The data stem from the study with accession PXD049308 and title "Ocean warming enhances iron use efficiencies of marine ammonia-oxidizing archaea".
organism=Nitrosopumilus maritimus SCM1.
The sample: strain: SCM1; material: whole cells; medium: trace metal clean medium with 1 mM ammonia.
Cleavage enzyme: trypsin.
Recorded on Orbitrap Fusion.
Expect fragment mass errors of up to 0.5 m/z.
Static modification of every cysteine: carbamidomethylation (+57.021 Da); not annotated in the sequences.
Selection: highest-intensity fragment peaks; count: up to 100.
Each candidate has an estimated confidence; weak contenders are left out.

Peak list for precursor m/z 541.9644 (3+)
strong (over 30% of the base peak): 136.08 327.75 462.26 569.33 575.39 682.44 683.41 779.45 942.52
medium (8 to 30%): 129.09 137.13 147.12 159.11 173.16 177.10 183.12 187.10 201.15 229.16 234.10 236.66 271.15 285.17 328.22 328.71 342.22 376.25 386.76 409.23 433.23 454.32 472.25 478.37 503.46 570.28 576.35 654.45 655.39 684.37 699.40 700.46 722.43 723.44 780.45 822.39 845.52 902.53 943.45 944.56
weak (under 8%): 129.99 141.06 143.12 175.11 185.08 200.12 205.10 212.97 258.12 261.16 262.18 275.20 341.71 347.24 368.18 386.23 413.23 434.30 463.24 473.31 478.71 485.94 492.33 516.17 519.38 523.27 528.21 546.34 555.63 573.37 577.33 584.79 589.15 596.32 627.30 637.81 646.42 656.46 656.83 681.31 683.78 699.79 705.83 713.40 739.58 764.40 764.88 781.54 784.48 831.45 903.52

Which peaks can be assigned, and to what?
147.12: y1 +K
234.10: y2 +S
347.24: y3 +I
462.26: y4 +D
575.39: y5 +I
722.43: y6 +F
779.45: y7 +G
942.52: y8 +Y
201.15: b2 +SI
472.25: b4 +RD
236.66: b4++
569.33: b5 +P
285.17: b5++
682.44: b6 +L
845.52: b7 +Y
902.53: b8 +G
129.09: y1-H2O
183.12: b2-H2O
454.32: b4-H2O
173.16: a2
654.45: a6
136.08: imm Y
463.24: y4 isotope
473.31: b4 isotope
570.28: b5 isotope
576.35: y5 isotope
683.41: b6 isotope
723.44: y6 isotope
780.45: y7 isotope
903.52: b8 isotope
943.45: y8 isotope

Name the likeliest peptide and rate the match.
SIRDPLYGFIDISK
ID confidence: 0.99

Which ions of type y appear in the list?
y1, y2, y3, y4, y5, y6, y7 and y8.

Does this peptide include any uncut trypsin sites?
Yes, 1: after R3.